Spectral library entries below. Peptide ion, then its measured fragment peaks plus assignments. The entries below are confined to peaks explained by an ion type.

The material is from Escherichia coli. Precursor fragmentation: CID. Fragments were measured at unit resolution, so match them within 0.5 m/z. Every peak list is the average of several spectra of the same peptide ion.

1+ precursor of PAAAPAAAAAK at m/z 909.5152
[
311.20;26.0% b4
408.20;28.1% b5
409.20;5.3% b5 M+1
431.30;10.5% y5
479.20;34.4% b6
480.20;7.5% b6 M+1
550.30;46.3% b7
551.30;11.2% b7 M+1
593.30;8.1% a8
599.40;100.0% y7
600.40;25.8% y7 M+1
621.30;59.7% b8
622.30;17.1% b8 M+1
670.40;26.8% y8
671.50;6.8% y8 M+1
674.40;11.9% b9-H2O
675.40;3.7% b9-H2O M+1
692.30;75.5% b9
693.40;21.8% b9 M+1
741.40;21.0% y9
742.50;6.8% y9 M+1
745.40;13.1% b10-H2O
746.50;5.0% b10-H2O M+1
763.40;68.1% b10
764.40;20.1% b10 M+1
891.50;49.4% prec-H2O
]
How sure: confident

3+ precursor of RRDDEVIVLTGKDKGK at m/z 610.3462
[
272.20;35.4% b4^2+
332.30;7.3% y3
429.30;10.5% y4-H2O
442.60;24.7% b7^2+
473.40;7.7% y9^2+
492.30;33.3% b8^2+
530.10;10.4% y10^2+
542.80;35.5% b14^3+
543.40;17.5% b4
548.90;50.7% b9^2+
590.40;18.1% b10-H2O^2+
643.90;12.9% y12^2+
691.90;23.9% b12^2+
749.60;100.0% b13^2+
813.50;21.2% b14^2+
842.10;16.8% b15^2+
945.60;9.9% y9
1286.80;7.2% y12
]
How sure: confident

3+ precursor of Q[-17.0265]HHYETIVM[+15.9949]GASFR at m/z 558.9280
[
322.30;5.9% y2
342.80;27.8% y6^2+
390.30;5.1% b6^2+
392.40;63.9% y7^2+
409.30;24.0% y3
410.40;5.7% y3 M+1
437.70;23.5% b7-H2O^2+
448.70;6.1% y8^2+
480.30;16.4% y4
496.30;36.2% b8^2+
520.30;6.5% y5-NH3
537.20;99.0% y5
538.30;31.2% y5 M+1
569.90;21.1% b9^2+
598.40;32.9% b10^2+
633.80;18.2% b11^2+
668.40;17.1% b12-H2O^2+
677.30;5.5% b12^2+
684.30;100.0% y6
685.30;28.8% y6 M+1
761.30;17.6% b6-H2O
762.40;6.7% b6-H2O M+1
779.30;18.0% b6
780.30;6.0% b6 M+1
783.40;32.3% y7
784.50;11.5% y7 M+1
874.40;31.7% b7-H2O
875.30;14.2% b7-H2O M+1
892.40;60.1% b7
991.50;26.9% b8
992.50;11.9% b8 M+1
]
How sure: confident